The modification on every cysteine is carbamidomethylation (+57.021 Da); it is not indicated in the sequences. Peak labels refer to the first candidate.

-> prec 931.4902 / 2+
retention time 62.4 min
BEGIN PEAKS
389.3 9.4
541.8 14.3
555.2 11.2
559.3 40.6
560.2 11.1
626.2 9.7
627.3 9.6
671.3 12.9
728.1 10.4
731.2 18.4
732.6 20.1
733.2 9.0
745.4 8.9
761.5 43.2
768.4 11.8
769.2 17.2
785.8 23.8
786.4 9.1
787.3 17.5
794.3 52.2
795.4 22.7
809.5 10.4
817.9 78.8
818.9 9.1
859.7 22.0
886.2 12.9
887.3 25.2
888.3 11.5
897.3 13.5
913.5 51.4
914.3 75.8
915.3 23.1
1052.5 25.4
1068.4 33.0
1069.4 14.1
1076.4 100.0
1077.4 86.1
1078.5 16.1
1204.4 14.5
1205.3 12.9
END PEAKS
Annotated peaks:
| m/z | ion |
|---|---|
| 1076.4 | y10+ |
| 1077.4 | y10+ iso1 |
| 817.9 | y15++ |
| 794.3 | y7+ |
| 761.5 | y14++ |
| 1068.4 | b10+ |
| 795.4 | y7+ iso1 |
| 769.2 | b7-NH3+ |
| 1204.4 | y11+ |
| 1069.4 | b10+ iso1 |
| 1205.3 | y11+ iso1 |
| 768.4 | b7-H2O+ |
| 555.2 | y4+ |
| 626.2 | y5+ |
| 786.4 | b7+ |
Candidates:
- VQLGPYQPGQPAACTLR[+6.0201] | confident, 99%
Mods: a heavy SILAC label on R17; Formula: C75[13C]6H130N24O24S; Calculated mass: 1860.9612 Da; Matched intensity: 51%; Bond coverage: 7 of 16; Protein: FERM domain-containing protein 8 (Frmd8, Q3UFK8); Observed mass: 1860.966 Da; Residues whose order the peaks leave open: V1-Q2, G4-Y6, P8-Q10, P11-A12, C14-R17

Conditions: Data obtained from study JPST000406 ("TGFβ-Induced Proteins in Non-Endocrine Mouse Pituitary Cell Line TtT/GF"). The sample derives from Mus musculus. Recorded for this sample: strain: TtT/GF; material: cultured cells; silac mix: vehicle (light) and SB431542 TGFβ receptor I inhibitor (heavy); fraction: fraction 22. Proteolysis was carried out with trypsin. Data were collected on LTQ Orbitrap. Fragment m/z values are accurate only to about 0.5.